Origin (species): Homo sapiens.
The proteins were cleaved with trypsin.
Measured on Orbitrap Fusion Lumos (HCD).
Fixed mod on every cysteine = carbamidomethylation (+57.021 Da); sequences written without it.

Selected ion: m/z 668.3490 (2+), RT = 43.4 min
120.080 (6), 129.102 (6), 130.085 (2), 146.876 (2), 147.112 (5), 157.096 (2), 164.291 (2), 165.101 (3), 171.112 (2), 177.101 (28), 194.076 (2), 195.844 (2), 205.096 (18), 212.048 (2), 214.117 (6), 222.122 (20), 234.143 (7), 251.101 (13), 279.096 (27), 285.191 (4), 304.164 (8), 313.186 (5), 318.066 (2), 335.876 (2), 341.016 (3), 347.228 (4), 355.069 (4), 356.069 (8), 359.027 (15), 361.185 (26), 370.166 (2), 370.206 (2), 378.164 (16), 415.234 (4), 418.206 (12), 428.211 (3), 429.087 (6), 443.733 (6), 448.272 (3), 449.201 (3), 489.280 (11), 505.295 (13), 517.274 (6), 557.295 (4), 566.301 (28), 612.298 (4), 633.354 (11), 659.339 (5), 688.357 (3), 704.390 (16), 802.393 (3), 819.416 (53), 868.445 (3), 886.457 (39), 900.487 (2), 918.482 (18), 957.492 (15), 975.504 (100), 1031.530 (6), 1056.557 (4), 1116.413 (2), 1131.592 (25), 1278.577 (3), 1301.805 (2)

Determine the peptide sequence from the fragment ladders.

Precursor m/z = 668.3490, charge = 2+, neutral mass = 1334.683 Da.

With water plus a proton (19.018) as the starting point, the y ladder from the C-terminus reads:
y1 147.112: +128.094 = K
y2 234.143: +87.031 = S
y3 347.228: +113.085 = L/I
y4 448.272: +101.044 = T
y5 505.295: +57.023 = G
y6 633.354: +128.059 = Q
y7 704.390: +71.036 = A
y8 819.416: +115.026 = D
y9 918.482: +99.066 = V
y10 975.504: +57.022 = G
y? 1131.592: +156.088 = tentatively R, or G + V, order unknown
Final y -> MH+: 204.10 = tentatively F + G, order unknown

Starting from a proton (1.007), the b series reads from the N-terminus:
b2 205.096: +204.089 = tentatively F + G, order unknown
b? 361.185: +156.089 = tentatively R, or G + V, order unknown
b? 418.206: +57.021 = G
b? 517.274: +99.068 = V

These singly charged ions give only part of the sequence: <204.089><156.089>GVDAQGTLSK. Mass does not tell L from I, so L stands for either.

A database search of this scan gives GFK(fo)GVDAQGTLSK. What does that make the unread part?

204.089: GF, 204.090 by calculation
156.089: K(fo), 156.090 by calculation
Calculated mass 1334.683 Da; observed 1334.683 Da.

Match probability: 90%
Identified fragments: y1 +K = 147.112, y2 +S = 234.143, y3 +L = 347.228, y4 +T = 448.272, y5 +G = 505.295, y6 +Q = 633.354, y7 +A = 704.390, y8 +D = 819.416, y9 +V = 918.482, y10 +G = 975.504, y11 +K(fo) = 1131.592, y11^2+ = 566.301, b2 +GF = 205.096, b3 +K(fo) = 361.185, b4 +G = 418.206, b5 +V = 517.274, y1-18 = 129.102, y1-17 = 130.085, y8-17 = 802.393, y10-18 = 957.492, y11-18^2+ = 557.295, a2 = 177.101, a5 = 489.280, precursor-18^2+ = 659.339, internal-GV = 157.096, internal-K(fo)G = 214.117, internal-FK(fo) = 304.164, internal-K(fo)GV = 313.186, internal-K(fo)GVD = 428.211, F immonium = 120.080